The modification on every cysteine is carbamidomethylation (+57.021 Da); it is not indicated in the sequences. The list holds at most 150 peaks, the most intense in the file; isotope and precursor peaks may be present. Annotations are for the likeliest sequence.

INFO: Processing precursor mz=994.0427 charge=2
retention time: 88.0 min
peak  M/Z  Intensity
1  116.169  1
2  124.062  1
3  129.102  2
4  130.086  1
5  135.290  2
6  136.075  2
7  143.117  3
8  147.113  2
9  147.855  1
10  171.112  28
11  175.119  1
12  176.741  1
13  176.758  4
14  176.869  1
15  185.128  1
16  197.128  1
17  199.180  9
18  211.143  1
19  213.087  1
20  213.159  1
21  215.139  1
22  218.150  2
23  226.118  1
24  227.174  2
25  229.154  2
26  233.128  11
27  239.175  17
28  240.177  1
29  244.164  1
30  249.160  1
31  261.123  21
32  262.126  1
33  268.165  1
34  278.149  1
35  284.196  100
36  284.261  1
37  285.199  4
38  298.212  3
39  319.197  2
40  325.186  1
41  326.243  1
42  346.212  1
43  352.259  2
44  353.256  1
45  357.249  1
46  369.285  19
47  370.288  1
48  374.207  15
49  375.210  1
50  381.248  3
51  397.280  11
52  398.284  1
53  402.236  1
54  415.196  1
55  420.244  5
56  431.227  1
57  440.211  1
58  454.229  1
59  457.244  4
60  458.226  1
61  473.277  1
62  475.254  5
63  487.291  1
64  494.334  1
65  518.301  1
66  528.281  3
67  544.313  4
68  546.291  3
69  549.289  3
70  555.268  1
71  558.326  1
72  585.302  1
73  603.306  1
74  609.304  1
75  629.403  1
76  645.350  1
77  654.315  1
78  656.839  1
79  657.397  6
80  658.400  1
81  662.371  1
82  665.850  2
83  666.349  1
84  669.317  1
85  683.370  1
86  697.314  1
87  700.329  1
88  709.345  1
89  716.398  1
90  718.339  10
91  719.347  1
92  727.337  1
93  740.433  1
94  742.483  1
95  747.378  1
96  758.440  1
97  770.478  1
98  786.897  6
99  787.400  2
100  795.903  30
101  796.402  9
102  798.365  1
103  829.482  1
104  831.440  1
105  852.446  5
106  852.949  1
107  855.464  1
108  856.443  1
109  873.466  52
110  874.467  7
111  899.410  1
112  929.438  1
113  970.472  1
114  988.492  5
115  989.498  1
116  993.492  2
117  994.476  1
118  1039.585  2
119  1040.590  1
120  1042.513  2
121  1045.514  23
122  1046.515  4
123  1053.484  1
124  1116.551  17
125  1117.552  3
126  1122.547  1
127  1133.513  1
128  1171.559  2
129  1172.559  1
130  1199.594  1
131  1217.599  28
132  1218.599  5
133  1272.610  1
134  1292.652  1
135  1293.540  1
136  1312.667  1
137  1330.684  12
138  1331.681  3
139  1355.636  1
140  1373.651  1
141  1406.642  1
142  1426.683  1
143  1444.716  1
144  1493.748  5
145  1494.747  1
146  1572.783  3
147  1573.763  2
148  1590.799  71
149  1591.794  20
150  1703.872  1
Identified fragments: 147.113 y1 +K, 218.150 y2 +A, 319.197 y3 +T, 420.244 y4 +T, 549.289 y5 +E, 662.371 y6 +L, 873.466 y8 +PN, 988.492 y9 +D, 1045.514 y10 +G, 1116.551 y11 +A, 1217.599 y12 +T, 609.304 y12(2+), 1330.684 y13 +L, 665.850 y13(2+), 1493.748 y14 +Y, 747.378 y14(2+), 1590.799 y15 +P, 795.903 y15(2+), 1703.872 y16 +I, 852.446 y16(2+), 171.112 b2 +VA, 284.196 b3 +L, 397.280 b4 +I, 494.334 b5 +P, 657.397 b6 +Y, 770.478 b7 +L, 129.102 y1-18, 130.086 y1-17, 402.236 y4-18, 645.350 y6-17, 855.464 y8-18, 856.443 y8-17, 1199.594 y12-18, 1312.667 y13-18, 656.839 y13-18(2+), 1572.783 y15-18, 1573.763 y15-17, 786.897 y15-18(2+), 143.117 a2, 369.285 a4, 629.403 a6, 742.483 a7, 185.128 internal AL, 197.128 internal LT-18, 199.180 internal LI-28, 211.143 internal IP, 213.087 internal DP, 215.139 internal LT, 227.174 internal LI, 233.128 internal PY-28, 261.123 internal PY, 298.212 internal ALI, 325.186 internal PNL, 374.207 internal IPY, 440.211 internal DPNL, 454.229 internal PNLE, 458.226 internal NLET, 475.254 internal PYLT, 487.291 internal LIPY, 546.291 internal PYLTA, 136.075 immonium Y, 262.126 internal PY 13C, 285.199 b3 13C, 370.288 a4 13C, 375.210 internal IPY 13C, 398.284 b4 13C, 658.400 b6 13C, 666.349 y13(2+) 13C, 787.400 y15-18(2+) 13C, 796.402 y15(2+) 13C, 852.949 y16(2+) 13C, 874.467 y8 13C, 989.498 y9 13C, 1046.515 y10 13C, 1117.552 y11 13C, 1218.599 y12 13C, 1331.681 y13 13C, 1494.747 y14 13C, 1591.794 y15 13C
Ranking:
1. VALIPYLTAGDPNLETTAK [99%]
Elemental formula: C90H147N21O29; Error: +1.8 ppm; Cleavages seen: 16 of 18; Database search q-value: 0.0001; Protein match: Uncharacterized protein (AXG93_2584s1590, A0A176VJG6); Residues: 107-125; Species: Marchantia polymorpha; Order not shown by the fragments: V1-A2, P12-N13

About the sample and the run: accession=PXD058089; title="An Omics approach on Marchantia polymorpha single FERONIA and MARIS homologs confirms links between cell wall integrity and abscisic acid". The sample was obtained from Marchantia polymorpha. Experimental condition: run type: fraction series; material: thallus with rhizoids; pooled conditions: Tak-1, Tak-2, Mpfer-1, Mpmri-1; extract: strong cation exchange fractionation; fraction: SCX fraction 5. Digestion enzyme: trypsin. Spectra from Q Exactive Plus, fragmentation method HCD.